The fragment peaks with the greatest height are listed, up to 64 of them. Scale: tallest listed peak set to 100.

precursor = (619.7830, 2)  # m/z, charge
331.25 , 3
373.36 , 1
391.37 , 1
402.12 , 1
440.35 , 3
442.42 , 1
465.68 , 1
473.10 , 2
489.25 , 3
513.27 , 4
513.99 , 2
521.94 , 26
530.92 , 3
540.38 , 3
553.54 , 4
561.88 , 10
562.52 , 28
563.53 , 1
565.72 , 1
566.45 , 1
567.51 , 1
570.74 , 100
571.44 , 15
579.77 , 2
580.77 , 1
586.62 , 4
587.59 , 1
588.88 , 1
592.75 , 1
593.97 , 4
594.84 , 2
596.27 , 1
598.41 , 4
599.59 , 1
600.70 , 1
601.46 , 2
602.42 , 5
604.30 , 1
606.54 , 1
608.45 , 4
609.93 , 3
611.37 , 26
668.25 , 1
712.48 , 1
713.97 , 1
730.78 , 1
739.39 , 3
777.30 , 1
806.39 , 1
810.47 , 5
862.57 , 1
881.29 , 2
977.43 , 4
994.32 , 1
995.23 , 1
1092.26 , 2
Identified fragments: 540.38 [y4]; 739.39 [y6]; 810.47 [y7]; 977.43 [y8]; 489.25 [y8²⁺]; 562.52 [y9²⁺]; 712.48 [y7-H3PO4]; 440.35 [y8-H3PO4²⁺]; 513.99 [y9-H3PO4²⁺]; 331.25 [b3-H3PO4]; 402.12 [b4-H3PO4]; 570.74 [precursor-H3PO4²⁺]
Interpretation: NFS(ph)AAKS(ph)LLK
Assignment confidence: almost certain
Mods: phosphorylation on S3 and phosphorylation on S7; Monoisotopic mass: 1237.5509 Da; Precursor mass error: +0.4 ppm; Share of listed intensity explained: 51%; Bond coverage: 5 of 9; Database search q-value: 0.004; Species: Mus musculus; Neutral mass: 1237.551 Da

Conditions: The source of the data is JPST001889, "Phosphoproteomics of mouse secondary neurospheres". Sample origin: Mus musculus. Sample conditions: material: secondary neurospheres (neural stem cells). For digestion, trypsin was used. Measurements were performed with LTQ Orbitrap as the instrument. The fragment scans are low resolution (about ±0.5 m/z).